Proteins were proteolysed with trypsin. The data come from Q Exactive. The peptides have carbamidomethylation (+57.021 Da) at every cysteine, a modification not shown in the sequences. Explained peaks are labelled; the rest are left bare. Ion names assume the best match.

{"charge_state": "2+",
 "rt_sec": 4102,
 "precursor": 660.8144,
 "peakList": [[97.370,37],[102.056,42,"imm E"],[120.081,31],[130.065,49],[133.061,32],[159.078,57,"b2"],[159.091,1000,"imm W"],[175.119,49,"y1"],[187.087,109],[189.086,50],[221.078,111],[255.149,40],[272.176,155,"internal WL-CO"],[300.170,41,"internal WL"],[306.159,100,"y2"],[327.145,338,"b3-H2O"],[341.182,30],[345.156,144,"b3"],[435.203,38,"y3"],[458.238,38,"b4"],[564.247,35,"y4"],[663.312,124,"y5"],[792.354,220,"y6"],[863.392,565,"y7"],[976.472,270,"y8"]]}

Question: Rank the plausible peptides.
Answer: ASWLAEVEEMR
Certainty: almost certain

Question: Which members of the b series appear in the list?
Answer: b2, b3 and b4.

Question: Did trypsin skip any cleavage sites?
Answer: No.

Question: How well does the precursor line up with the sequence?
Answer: The calculated m/z is 660.8163, so the error is -2.8 ppm.